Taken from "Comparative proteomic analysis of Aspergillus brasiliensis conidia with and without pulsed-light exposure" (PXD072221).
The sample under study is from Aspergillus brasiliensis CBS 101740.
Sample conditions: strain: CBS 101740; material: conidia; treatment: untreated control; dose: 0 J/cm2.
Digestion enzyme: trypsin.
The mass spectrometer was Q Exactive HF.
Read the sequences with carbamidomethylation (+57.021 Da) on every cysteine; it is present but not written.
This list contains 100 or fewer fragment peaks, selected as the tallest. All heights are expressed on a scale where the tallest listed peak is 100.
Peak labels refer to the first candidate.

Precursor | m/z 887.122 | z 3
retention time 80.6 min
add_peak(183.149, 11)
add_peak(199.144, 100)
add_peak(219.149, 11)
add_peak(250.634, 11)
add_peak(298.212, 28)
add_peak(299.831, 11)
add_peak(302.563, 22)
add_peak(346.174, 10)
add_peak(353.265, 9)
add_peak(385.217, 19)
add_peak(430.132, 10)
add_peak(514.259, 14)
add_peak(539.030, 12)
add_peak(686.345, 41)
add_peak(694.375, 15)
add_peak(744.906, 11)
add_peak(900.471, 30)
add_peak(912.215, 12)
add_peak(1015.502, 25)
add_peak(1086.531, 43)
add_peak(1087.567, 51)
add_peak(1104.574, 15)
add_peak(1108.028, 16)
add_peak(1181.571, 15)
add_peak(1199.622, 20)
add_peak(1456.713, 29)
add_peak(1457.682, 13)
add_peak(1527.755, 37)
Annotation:
y3 +THK 385.217
y4 +E 514.259
y6 +AT 686.345
y8 +TI 900.471
y9 +D 1015.502
y10 +A 1086.531
y11 +L 1199.622
y13 +EQ 1456.713
y14 +A 1527.755
y23²⁺ 1108.028
y24²⁺ +F 1181.571
b2 +VV 199.144
b3 +V 298.212
Suggested sequence: VVVFGSGSAGTGIAEQLADTIATETHK
How sure: 90%
PTMs: none
Calculated monoisotopic mass: 2658.3501 Da
Bonds covered: 12 of 26
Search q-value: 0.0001
Protein match: Malic enzyme (ASPBRDRAFT_137776, A0A1L9U4N2)
Taxon: Aspergillus brasiliensis
Precursor neutral mass: 2658.344 Da
Residues the ladder does not order: G5-I13, E15-Q16, T20-I21, A22-T23, T25-K27